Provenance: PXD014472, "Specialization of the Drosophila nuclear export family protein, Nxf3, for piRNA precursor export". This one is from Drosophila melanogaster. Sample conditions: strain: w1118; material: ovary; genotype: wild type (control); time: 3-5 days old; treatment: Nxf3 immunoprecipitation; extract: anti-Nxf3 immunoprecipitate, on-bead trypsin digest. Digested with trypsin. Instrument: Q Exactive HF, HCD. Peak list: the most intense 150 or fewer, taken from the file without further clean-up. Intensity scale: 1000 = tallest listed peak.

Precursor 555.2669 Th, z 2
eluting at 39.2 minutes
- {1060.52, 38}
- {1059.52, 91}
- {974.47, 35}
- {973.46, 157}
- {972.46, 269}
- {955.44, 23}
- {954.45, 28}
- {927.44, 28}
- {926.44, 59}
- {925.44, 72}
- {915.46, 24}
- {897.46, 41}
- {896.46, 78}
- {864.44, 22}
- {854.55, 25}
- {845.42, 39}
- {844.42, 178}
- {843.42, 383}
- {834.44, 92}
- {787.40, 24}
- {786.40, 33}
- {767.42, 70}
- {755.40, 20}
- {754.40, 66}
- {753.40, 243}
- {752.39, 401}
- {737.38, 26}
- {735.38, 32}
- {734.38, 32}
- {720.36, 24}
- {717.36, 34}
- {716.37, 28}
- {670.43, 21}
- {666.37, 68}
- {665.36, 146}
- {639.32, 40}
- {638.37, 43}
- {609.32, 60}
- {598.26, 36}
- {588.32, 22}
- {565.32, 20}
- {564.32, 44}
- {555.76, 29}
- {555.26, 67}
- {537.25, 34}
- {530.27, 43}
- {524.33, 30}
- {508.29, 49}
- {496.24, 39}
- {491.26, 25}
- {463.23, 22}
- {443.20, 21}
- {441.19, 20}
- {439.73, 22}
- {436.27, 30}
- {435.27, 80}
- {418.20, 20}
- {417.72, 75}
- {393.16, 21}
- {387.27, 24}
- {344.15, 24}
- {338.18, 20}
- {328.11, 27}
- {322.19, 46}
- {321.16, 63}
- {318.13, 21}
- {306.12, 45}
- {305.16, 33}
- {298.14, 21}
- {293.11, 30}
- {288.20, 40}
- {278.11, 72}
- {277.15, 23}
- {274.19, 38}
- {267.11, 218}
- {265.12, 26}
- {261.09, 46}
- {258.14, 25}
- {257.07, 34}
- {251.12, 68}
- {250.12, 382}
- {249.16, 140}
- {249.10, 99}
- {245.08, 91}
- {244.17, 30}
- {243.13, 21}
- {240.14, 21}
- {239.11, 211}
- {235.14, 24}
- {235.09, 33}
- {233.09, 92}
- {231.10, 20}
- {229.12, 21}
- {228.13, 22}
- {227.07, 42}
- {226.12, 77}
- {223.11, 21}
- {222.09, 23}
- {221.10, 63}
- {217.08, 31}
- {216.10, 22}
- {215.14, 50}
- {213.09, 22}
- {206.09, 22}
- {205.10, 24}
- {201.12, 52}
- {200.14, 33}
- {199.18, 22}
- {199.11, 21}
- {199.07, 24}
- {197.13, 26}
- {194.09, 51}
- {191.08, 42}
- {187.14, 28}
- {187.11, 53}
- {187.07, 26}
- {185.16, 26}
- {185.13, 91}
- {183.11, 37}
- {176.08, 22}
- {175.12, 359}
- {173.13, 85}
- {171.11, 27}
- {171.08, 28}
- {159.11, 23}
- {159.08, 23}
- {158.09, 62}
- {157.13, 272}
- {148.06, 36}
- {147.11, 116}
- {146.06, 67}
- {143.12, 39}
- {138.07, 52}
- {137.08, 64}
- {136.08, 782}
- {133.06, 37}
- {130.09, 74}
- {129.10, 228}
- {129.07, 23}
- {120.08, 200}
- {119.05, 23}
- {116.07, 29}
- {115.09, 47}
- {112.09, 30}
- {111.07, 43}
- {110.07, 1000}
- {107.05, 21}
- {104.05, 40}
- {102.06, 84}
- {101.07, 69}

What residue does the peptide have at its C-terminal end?
Residue: arginine (R).

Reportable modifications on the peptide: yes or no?
The answer is no.

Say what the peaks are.
y1 +R = 175.12, y2 +Y = 338.18, y4 +GL = 508.29, y5 +M = 639.32, y6 +F = 786.40, y7 +G = 843.42, y8 +E = 972.46, b2 +HE = 267.11, y1-NH3 = 158.09, y2-NH3 = 321.16, y4-NH3 = 491.26, y8-H2O = 954.45, y8-NH3 = 955.44, b2-H2O = 249.10, b3-H2O = 306.12, a2 = 239.11, precursor^2+ = 555.26, int GL-CO = 143.12, int EG-CO = 159.08, int GL = 171.11, int EG = 187.07, int GF = 205.10, int GFMG = 393.16, E immonium = 102.06, M immonium = 104.05, H immonium = 110.07, R-NH3 immonium = 112.09, F immonium = 120.08, Y immonium = 136.08, H immonium 13C = 111.07, Y immonium 13C = 137.08, precursor^2+ 13C = 555.76, y6 13C = 787.40, y7 13C = 844.42, y7 13C2 = 845.42, y8 13C = 973.46, y8 13C2 = 974.47

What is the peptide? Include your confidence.
HEGFMGLYR (confidence 0.99)
Looks chimeric with: YLPQLGYEK, 2+, precursor 555.80. Ions: y1 = 147.11, b2 = 277.15, y4 = 496.24, y5 = 609.32, y6 = 737.38, y7 = 834.44